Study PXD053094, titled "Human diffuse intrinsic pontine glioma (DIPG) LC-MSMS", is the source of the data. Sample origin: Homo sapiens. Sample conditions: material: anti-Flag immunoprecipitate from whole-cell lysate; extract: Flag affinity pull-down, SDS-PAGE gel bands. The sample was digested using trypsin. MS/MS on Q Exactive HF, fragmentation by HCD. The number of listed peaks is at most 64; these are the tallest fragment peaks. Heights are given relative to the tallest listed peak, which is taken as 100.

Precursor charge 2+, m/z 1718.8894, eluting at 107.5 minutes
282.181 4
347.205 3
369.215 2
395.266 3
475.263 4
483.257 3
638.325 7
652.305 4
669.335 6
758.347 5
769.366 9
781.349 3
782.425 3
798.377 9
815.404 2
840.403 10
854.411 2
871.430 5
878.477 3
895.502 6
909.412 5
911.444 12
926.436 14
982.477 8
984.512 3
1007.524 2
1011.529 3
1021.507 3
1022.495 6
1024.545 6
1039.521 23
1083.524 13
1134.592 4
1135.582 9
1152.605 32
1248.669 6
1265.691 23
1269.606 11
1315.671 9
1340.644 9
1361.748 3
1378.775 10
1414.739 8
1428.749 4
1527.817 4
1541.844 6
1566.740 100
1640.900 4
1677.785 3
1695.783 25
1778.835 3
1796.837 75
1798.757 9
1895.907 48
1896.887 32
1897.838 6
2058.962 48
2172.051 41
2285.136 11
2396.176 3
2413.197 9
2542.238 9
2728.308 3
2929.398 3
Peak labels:
- 347.205: y3 +ATR
- 475.263: y4 +Q
- 638.325: y5 +Y
- 769.366: y6 +M
- 840.403: y7 +A
- 911.444: y8 +A
- 982.477: y9 +A
- 1083.524: y10 +T
- 1269.606: y11 +W
- 1340.644: y12 +A
- 1566.740: y14 +PE
- 1695.783: y15 +E
- 1796.837: y16 +T
- 1895.907: y17 +V
- 2058.962: y18 +Y
- 2172.051: y19 +L
- 2285.136: y20 +I
- 2413.197: y21 +Q
- 2542.238: y22 +E
- 2728.308: y23 +W
- 2929.398: y25 +SN
- 395.266: b4
- 895.502: b8
- 1024.545: b9 +E
- 1152.605: b10 +Q
- 1265.691: b11 +I
- 1378.775: b12 +L
- 1541.844: b13 +Y
- 1640.900: b14 +V
- 1677.785: y15-H2O
- 1778.835: y16-H2O
- 2396.176: y21-NH3
- 878.477: b8-NH3
- 1007.524: b9-NH3
- 1134.592: b10-H2O
- 1135.582: b10-NH3
- 1248.669: b11-NH3
- 1361.748: b12-NH3
- 282.181: IPA internal
- 369.215: PALS internal
- 483.257: PALSN internal
- 669.335: PALSNW internal
Rank 1: IIPALSNWEQILYVTEPEAWTAAAMYQATR
Confidence in the match: 0.90
Mods: none | Formula: C158H238N38O46S | Precursor error: +13.7 ppm | Matched intensity: 79% | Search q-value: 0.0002 | Source protein: Bystin (BYSL, Q13895) | Location: 206-235 | Neutral mass: 3435.764 Da | Stretches of unproven order: I1-A4, S6-N7, P17-E18, A28-R30